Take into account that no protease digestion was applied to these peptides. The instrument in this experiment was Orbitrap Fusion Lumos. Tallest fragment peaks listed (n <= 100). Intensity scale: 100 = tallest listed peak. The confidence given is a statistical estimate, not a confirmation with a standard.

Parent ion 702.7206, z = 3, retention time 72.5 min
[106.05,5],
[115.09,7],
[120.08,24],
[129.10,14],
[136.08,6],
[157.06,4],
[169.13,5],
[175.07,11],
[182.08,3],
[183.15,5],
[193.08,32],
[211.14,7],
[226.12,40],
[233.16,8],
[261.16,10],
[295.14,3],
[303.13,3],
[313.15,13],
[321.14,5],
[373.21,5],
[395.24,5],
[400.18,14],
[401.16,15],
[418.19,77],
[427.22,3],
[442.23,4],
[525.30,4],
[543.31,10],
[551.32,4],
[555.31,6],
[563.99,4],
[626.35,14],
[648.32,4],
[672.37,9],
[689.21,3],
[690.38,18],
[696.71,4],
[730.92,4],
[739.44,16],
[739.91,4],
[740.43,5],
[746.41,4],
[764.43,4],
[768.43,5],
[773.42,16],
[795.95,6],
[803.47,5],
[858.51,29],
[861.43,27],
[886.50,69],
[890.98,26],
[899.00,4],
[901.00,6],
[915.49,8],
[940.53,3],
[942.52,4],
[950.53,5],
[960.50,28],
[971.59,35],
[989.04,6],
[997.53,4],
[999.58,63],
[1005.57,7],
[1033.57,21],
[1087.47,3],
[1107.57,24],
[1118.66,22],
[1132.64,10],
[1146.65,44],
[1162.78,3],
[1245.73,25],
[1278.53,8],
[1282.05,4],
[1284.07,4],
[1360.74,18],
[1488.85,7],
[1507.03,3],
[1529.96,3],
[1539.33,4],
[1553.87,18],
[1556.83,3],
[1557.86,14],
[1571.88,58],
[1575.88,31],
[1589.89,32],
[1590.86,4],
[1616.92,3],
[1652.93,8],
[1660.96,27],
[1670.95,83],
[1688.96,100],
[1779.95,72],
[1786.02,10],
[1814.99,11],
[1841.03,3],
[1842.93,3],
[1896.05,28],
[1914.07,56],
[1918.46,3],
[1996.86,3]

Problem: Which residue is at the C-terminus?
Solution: Serine, i.e. S.

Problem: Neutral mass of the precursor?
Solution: Taking the proton mass 1.00728 off the m/z and then multiplying by 3 gives 2105.140 Da.

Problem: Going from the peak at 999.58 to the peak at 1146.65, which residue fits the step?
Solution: They sit 147.07 apart, and that matches phenylalanine (F) (residue mass 147.07).

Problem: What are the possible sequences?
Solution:
* LPSEKAIFLFVDKTVPQSS (99%)

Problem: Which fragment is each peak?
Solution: 106.05 y1+ | 193.08 y2+ | 321.14 y3+ | 418.19 y4+ | 746.41 y7+ | 861.43 y8+ | 960.50 y9+ | 1107.57 y10+ | 211.14 b2+ | 427.22 b4+ | 555.31 b5+ | 626.35 b6+ | 739.44 b7+ | 886.50 b8+ | 999.58 b9+ | 1146.65 b10+ | 1245.73 b11+ | 1360.74 b12+ | 1488.85 b13+ | 1589.89 b14+ | 1688.96 b15+ | 1786.02 b16+ | 1914.07 b17+ | 175.07 y2-H2O+ | 303.13 y3-H2O+ | 400.18 y4-H2O+ | 401.16 y4-NH3+ | 672.37 b12-NH3++ | 1571.88 b14-H2O+ | 1670.95 b15-H2O+ | 1896.05 b17-H2O+ | 183.15 a2+ | 858.51 a8+ | 971.59 a9+ | 1118.66 a10+ | 1660.96 a15+ | 696.71 prec-H2O+++ | 226.12 int PQ | 233.16 int IF-CO | 261.16 int IF | 295.14 int PQS-H2O | 313.15 int PQS | 442.23 int PSEK | 120.08 F immonium

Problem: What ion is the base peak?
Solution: The ion at m/z 1688.96 is b15+, corresponding to the first 15 residues (LPSEKAIFLFVDKTV), charge 1+.